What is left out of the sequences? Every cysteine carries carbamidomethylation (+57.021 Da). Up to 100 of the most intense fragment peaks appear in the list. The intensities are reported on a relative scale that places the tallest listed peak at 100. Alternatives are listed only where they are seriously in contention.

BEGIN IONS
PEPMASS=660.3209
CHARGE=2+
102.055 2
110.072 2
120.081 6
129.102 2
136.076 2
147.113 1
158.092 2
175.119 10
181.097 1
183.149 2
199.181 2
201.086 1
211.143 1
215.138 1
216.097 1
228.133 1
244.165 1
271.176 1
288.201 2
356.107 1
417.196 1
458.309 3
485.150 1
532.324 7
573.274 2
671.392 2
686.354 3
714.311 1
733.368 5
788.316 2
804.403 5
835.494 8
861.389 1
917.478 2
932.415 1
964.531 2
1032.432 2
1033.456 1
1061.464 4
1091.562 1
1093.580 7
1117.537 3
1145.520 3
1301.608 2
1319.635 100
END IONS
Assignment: (-17.03)-QDEEFRPFIR
ID confidence: 99%
Alternatives: none found
Molecular formula: C60H86N16O18
Explained intensity: 74%
Bond coverage: 6 of 9
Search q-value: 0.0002
Source protein: Protein RER1 (BJF96_g9973, A0A2J8BPL8)
Residues: 106-115
Organism: Verticillium dahliae
Order taken from the database: Q1-D2, F5-R6, P7-F8
Fragment annotation:
m/z 1319.635: parent
m/z 175.119: y1
m/z 835.494: y6
m/z 532.324: y4
m/z 1093.580: y8
m/z 120.081: imm(F)
m/z 1145.520: b9
m/z 671.392: y5-NH3
m/z 964.531: y7
m/z 573.274: b9++
m/z 102.055: imm(E)
m/z 158.092: y1-NH3
m/z 788.316: b6
m/z 288.201: y2
m/z 1032.432: b8
m/z 485.150: b4
m/z 356.107: b3
m/z 271.176: y2-NH3

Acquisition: The biological material was derived from Verticillium dahliae JR2. Mycelia grown 2 days in simulated xylem medium in light; GFP-trap pull-down; chloroform-methanol extraction; trypsin digestion with RapiGest; StageTip cleanup; LC-MS/MS on Q Exactive HF (HCD); MaxQuant/Perseus label-free analysis. Proteolysis: trypsin. The spectra were recorded on Q Exactive HF. Peaks come from MaxQuant's processed lists, in which most multiply charged fragments are given as 1+.